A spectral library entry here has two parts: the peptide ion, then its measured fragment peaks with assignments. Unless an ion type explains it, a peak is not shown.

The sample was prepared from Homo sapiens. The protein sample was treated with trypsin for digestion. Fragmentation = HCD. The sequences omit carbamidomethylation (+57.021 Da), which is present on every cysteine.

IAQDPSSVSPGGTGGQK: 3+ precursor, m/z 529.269
- '129.1038': 12.3 [y1-H2O+]
- '130.0878': 2.5 [y1-NH3+]
- '147.1142': 7.2 [y1+]
- '155.0829': 5.3 [internal-PG]
- '157.0989': 11.8 [internal-PS-CO]
- '157.1349': 15.2 [a2+]
- '159.1143': 2.6 [internal-SV-CO]
- '167.0831': 2.9 [internal-PS-H2O]
- '185.0943': 13.1 [internal-PS]
- '185.1302': 13.5 [b2+]
- '187.1100': 2.8 [internal-SV]
- '200.1053': 2.8 [internal-AQ]
- '212.1050': 5.0 [internal-PGG]
- '244.0947': 13.8 [internal-QD]
- '274.1421': 2.4 [internal-SSV]
- '275.1740': 2.6 [y2+]
- '313.1894': 3.3 [b3+]
- '315.1322': 9.6 [internal-AQD]
- '332.1968': 4.6 [y3+]
- '342.1809': 5.1 [y8-H2O++]
- '351.1858': 96.4 [y8++]
- '371.1977': 2.7 [internal-PSSV]
- '389.2171': 14.1 [y4+]
- '394.7024': 16.7 [y9++]
- '428.2192': 15.4 [b4+]
- '458.2299': 8.9 [internal-PSSVS]
- '490.2648': 6.3 [y5+]
- '547.2896': 22.7 [y6+]
- '586.3009': 6.0 [y7-H2O+]
- '587.2857': 6.6 [y7-NH3+]
- '594.2946': 2.7 [b6-H2O+]
- '604.3110': 71.5 [y7+]
- '612.3063': 4.3 [b6+]
- '681.3285': 29.3 [b7-H2O+]
- '683.3518': 13.0 [y8-H2O+]
- '684.3452': 6.9 [y8-NH3+]
- '699.3367': 19.2 [b7+]
- '701.3644': 100.0 [y8+]
- '770.3829': 4.9 [y9-H2O+]
- '788.3974': 25.0 [y9+]
- '798.4013': 9.1 [b8+]
Probability correct: 99%